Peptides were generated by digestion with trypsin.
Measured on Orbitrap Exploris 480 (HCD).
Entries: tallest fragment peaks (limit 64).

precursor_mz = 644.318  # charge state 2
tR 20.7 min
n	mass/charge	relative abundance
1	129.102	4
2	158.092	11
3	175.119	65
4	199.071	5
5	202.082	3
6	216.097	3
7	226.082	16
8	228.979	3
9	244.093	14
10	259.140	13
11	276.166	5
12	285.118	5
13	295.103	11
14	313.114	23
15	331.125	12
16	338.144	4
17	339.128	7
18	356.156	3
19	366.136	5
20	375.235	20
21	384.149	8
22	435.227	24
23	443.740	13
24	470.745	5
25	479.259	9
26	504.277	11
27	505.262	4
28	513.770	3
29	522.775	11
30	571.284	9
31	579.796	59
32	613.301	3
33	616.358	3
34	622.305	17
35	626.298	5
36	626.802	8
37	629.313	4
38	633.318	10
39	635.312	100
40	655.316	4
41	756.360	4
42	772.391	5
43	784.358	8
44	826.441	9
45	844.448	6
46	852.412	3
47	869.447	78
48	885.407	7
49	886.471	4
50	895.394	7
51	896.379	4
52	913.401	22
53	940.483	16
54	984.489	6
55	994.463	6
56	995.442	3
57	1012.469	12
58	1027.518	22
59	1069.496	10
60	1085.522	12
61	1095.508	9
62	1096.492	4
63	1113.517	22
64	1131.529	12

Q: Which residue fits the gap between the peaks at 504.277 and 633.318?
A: The gap comes to 129.041. The residue that fits is glutamate (E), residue mass 129.043.

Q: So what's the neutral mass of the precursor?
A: Neutral mass: 1286.621 Da; formula: (m/z − 1.00728) × 2.

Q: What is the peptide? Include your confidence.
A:
#1 ENSAPREEVTR (confident, 99%)

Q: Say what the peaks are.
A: y(1)-NH3 158.092, y(1) 175.119, NS internal 202.082, a(2) 216.097, b(2)-H2O 226.082, b(2) 244.093, y(2)-NH3 259.140, y(2) 276.166, b(3)-H2O 313.114, b(3) 331.125, y(3) 375.235, b(4)-H2O 384.149, y(7)-NH3++ 435.227, y(7)++ 443.740, y(8)-NH3++ 470.745, y(8)++ 479.259, y(4) 504.277, y(9)-H2O++ 513.770, y(9)++ 522.775, y(10)-NH3++ 571.284, y(10)++ 579.796, y(5) 633.318, p-H2O++ 635.312, b(6) 655.316, a(7) 756.360, y(6)-NH3 772.391, b(7) 784.358, y(7)-NH3 869.447, a(8) 885.407, y(7) 886.471, b(8)-H2O 895.394, b(8)-NH3 896.379, b(8) 913.401, y(8)-NH3 940.483, b(9)-H2O 994.463, b(9)-NH3 995.442, b(9) 1012.469, y(9)-NH3 1027.518, a(10) 1085.522, b(10)-H2O 1095.508, b(10)-NH3 1096.492, b(10) 1113.517

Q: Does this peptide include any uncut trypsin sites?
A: 1, located after R6.